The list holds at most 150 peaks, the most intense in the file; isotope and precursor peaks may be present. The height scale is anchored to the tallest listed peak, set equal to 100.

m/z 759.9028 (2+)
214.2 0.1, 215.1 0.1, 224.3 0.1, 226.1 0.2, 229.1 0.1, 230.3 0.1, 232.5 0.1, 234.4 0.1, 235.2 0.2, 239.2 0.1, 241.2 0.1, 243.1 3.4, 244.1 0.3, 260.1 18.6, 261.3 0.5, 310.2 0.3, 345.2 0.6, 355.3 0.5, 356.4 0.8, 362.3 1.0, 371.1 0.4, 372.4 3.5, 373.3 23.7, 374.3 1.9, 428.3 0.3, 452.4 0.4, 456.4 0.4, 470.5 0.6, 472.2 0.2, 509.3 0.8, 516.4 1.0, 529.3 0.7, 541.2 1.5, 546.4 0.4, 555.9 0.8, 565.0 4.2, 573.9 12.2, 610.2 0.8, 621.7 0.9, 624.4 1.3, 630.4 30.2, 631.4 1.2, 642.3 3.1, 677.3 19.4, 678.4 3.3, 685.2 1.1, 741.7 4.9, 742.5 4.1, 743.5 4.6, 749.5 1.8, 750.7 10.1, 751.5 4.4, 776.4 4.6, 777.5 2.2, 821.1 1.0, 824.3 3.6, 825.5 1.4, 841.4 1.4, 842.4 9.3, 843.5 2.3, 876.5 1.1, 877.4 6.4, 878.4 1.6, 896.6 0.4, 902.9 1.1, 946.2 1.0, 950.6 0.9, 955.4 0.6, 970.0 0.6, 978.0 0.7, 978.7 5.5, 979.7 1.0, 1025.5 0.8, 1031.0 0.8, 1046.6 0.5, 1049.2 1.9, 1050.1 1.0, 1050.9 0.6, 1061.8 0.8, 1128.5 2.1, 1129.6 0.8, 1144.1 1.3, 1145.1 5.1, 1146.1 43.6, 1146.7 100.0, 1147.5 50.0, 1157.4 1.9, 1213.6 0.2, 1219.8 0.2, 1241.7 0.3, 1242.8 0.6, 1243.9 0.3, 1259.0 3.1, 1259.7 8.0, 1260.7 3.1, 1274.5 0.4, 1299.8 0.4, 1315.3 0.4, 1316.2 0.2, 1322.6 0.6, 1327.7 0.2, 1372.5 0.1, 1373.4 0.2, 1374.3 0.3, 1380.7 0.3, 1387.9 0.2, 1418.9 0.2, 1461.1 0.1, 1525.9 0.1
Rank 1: MQIPATTVPAFSAGK
Assignment confidence: secure, 99%
Competing matches: -
PTMs: none
Chemical formula: C68H111N17O20S
Monoisotopic mass: 1517.7912 Da
Mass error: -0.1 ppm
Cleavages seen: 6 of 14
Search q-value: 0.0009
From protein: HU family DNA-binding protein (L3556_14605, A0ABT6F2R6)
Protein positions: 73-87
Observed mass: 1517.791 Da
Residues the ladder does not order: M1-Q2, P4-A5, P9-K15
Peak assignments: 243.1 -> b2-NH3; 260.1 -> b2; 373.3 -> b3; 374.3 -> b3 iso1; 565.0 -> y12-H2O++; 573.9 -> y12++; 630.4 -> y13++; 642.3 -> b6; 677.3 -> y7; 678.4 -> y7 iso1; 743.5 -> b7; 750.7 -> prec-H2O++; 776.4 -> y8; 777.5 -> y8 iso1; 824.3 -> b8-H2O; 842.4 -> b8; 843.5 -> b8 iso1; 877.4 -> y9; 878.4 -> y9 iso1; 978.7 -> y10; 979.7 -> y10 iso1; 1128.5 -> y12-H2O; 1129.6 -> y12-H2O iso1; 1146.7 -> y12; 1147.5 -> y12 iso1; 1259.7 -> y13; 1260.7 -> y13 iso1

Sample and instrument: Species in the dataset: Synechococcus sp. and Picosynechococcus sp. PCC 7002. Recorded for this sample: strain: PCC 7002; material: cells; medium: A+ medium, 37 °C, continuous light; treatment: biotin-phenol 2.5 mM 30 min then H2O2 10 mM 1 min (APEX2 labelling); extract: streptavidin enrichment of biotinylated proteins, on-bead trypsin digest. Protease for the digest: trypsin. Instrument used: Q Exactive HF-X. Low-resolution MS/MS; allow 0.5 m/z on fragment masses.